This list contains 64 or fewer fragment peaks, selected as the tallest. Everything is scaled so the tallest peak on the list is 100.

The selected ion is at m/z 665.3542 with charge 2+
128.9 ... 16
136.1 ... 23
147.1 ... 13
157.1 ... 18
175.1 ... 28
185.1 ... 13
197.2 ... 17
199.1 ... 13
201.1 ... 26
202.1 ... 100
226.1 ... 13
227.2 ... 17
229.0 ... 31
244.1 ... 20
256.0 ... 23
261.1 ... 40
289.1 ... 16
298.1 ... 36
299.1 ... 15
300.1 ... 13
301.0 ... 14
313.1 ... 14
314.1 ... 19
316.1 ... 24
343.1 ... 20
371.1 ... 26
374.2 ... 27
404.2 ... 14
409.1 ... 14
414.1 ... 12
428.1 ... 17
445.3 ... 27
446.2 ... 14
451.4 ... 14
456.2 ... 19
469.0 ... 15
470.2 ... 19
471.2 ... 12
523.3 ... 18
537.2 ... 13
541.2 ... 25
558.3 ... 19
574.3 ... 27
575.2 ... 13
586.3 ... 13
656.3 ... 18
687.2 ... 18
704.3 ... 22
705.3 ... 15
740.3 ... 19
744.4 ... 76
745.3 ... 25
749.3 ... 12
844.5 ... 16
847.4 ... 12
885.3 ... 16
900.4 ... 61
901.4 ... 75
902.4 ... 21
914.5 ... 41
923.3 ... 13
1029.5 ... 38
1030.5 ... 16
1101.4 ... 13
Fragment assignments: 202.1 = b2; 744.4 = y7; 914.5 = y9; 261.1 = y2; 1029.5 = y10; 374.2 = y3; 445.3 = y4; 574.3 = y5; 745.3 = y7 isotope; 244.1 = y2-NH3; 456.2 = b5-NH3; 558.3 = a6; 687.2 = y6; 656.3 = parent-H2O^2; 885.3 = b9; 1030.5 = y10 isotope; 301.0 = b3; 575.2 = y5 isotope; 586.3 = b6; 185.1 = b2-NH3; 147.1 = y1
Assignment: SNVDGLGLEAINK
ID confidence: high
Formula: C56H96N16O21 | Calculated mass: 1328.6936 Da | Intensity explained: 40% | Bonds covered: 10 of 12 | Protein match: Na-Ca exchanger/integrin-beta4 (Tery_4498, Q10W90) | Protein positions: 1183-1195 | Residues the ladder does not order: S1-N2, G5-L6

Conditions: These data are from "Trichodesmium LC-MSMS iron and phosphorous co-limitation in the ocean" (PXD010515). Sample species: Trichodesmium erythraeum IMS101. The sample: strain: IMS101. Digestion: trypsin. Spectra were acquired on Orbitrap Fusion. Fragment tolerance: 0.5 m/z.